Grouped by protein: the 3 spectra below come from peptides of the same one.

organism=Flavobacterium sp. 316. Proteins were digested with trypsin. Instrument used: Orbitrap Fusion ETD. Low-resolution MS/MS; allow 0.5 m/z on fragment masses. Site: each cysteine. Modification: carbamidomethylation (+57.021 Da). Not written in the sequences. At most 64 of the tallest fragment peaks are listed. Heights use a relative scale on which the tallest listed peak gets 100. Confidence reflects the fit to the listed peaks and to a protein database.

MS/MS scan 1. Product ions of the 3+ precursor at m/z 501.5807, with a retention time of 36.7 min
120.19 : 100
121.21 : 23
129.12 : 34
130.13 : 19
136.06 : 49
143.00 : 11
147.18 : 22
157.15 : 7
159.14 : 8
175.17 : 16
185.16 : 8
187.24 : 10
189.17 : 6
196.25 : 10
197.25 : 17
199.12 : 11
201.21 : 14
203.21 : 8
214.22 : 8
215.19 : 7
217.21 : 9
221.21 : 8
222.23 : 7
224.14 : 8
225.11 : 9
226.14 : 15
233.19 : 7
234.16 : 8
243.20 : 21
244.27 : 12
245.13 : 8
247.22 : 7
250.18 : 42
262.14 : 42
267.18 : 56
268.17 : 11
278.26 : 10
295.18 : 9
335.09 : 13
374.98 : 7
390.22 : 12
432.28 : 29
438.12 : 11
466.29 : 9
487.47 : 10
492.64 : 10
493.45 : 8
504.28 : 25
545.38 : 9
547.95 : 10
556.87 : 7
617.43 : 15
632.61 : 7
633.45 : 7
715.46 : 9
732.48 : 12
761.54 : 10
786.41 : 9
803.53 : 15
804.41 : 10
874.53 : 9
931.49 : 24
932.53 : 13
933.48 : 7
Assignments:
147.18,y1
262.14,y2
390.22,y3
504.28,y4
617.43,y5
732.48,y6
803.53,y7
874.53,y8
931.49,y9
466.29,y9++
547.95,y10++
295.18,b2
129.12,y1-H2O
786.41,y7-NH3
267.18,a2
120.19,imm. F
136.06,imm. Y
932.53,y9 isotope
Leading candidate: FFNYGAADINKDK
Conf.: confident, 99%
Other possibilities: nothing close

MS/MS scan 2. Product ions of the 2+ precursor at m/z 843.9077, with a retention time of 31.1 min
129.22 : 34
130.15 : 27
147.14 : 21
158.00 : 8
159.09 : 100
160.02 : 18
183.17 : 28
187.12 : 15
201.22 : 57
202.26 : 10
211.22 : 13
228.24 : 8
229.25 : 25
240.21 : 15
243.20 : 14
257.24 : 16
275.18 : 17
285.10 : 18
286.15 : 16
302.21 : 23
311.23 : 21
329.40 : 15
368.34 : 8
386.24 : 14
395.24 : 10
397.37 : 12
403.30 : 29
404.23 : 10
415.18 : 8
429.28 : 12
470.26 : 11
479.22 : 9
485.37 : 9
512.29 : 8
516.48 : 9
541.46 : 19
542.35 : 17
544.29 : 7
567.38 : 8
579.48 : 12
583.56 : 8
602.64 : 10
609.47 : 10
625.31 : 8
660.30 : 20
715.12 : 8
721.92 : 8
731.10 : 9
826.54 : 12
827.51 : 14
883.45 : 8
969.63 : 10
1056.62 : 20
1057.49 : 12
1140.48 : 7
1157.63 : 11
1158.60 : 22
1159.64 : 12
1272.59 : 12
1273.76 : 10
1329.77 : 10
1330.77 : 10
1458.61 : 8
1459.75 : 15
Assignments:
147.14,y1
275.18,y2
541.46,y4
969.63,y8
485.37,y8++
1056.62,y9
1157.63,y10
579.48,y10++
1272.59,y11
1458.61,y12
229.25,b2
415.18,b3
129.22,y1-H2O
257.24,y2-H2O
386.24,y3-H2O
1140.48,y10-NH3
211.22,b2-H2O
397.37,b3-H2O
512.29,b4-H2O
201.22,a2
159.09,imm. W
1057.49,y9 isotope
1273.76,y11 isotope
Leading candidate: EVWDTSSNNLHEKK
Conf.: confident, 99%
Other possibilities: nothing close

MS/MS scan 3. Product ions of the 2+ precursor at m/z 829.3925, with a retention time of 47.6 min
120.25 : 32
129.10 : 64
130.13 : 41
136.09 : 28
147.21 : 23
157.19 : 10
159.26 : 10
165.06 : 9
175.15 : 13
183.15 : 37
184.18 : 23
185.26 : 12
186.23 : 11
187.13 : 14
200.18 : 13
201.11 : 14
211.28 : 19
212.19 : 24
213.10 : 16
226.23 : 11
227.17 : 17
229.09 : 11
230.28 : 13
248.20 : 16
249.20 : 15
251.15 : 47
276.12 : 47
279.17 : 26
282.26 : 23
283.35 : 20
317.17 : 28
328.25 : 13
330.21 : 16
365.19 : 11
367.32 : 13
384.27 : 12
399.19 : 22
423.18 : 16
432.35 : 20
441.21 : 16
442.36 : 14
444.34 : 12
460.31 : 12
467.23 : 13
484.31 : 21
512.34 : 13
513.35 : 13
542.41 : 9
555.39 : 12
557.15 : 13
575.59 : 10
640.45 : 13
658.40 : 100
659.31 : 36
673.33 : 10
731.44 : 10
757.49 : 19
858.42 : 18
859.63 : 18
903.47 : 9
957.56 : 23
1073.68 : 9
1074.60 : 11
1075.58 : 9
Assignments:
147.21,y1
317.17,y3
432.35,y4
658.40,y6
757.49,y7
858.42,y8
957.56,y9
279.17,b2
129.10,y1-H2O
251.15,a2
673.33,a5
120.25,imm. F
136.09,imm. Y
659.31,y6 isotope
Leading candidate: DYFQM(ox)VTVPEDGIK
Conf.: confident, 99%
Other possibilities: nothing close

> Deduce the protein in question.
Leucine-rich repeat-containing protein (NU08_4541, A0A444VS38, Flavobacterium anhuiense).